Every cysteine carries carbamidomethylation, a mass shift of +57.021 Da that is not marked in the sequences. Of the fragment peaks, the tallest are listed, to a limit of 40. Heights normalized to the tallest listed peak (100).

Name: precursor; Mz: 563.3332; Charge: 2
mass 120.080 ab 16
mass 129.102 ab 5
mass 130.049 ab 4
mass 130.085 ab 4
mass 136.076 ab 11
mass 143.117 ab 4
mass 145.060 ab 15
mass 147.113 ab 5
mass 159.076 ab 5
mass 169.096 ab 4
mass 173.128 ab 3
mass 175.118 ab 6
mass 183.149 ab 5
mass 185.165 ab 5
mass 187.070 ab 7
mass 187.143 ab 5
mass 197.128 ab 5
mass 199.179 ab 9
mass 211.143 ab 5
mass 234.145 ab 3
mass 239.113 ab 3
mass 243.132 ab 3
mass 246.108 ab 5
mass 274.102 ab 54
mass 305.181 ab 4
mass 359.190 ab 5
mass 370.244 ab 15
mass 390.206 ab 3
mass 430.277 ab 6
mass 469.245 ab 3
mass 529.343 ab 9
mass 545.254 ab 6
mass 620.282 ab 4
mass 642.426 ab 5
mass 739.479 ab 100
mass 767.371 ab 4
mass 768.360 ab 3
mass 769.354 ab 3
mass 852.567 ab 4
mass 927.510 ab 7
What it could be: {"SGEIPLVIAAR": 0.99}
Modified residues: none | Formula: C50H88N14O15 | Calculated monoisotopic mass: 1124.6554 Da | Precursor error: -3.1 ppm | Intensity explained: 66% | Backbone bonds with an ion: 7 of 10 | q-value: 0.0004 | Source protein: GM2 Activator Protein family member (gmap-1, G5ECE7) | Position in protein: 199-209 | Protein's organism: Caenorhabditis elegans | Neutral mass: 1124.652 Da
Ion assignments:
175.12: y1
430.28: y4
529.34: y5
642.43: y6
739.48: y7
370.24: y7^2+
852.57: y8
145.06: b2
274.10: b3
246.11: a3
159.08: int(GE-CO)
183.15: int(IP-CO)
187.07: int(GE)
211.14: int(IP)
243.13: int(EI)

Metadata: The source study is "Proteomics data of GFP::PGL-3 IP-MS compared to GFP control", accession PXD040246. Organism of origin: Caenorhabditis elegans. Experimental condition: material: embryos; treatment: heat stress (26 °C); extract: GFP-Trap immunoprecipitation. The proteins were cleaved with trypsin. Instrument: Orbitrap Exploris 480, HCD.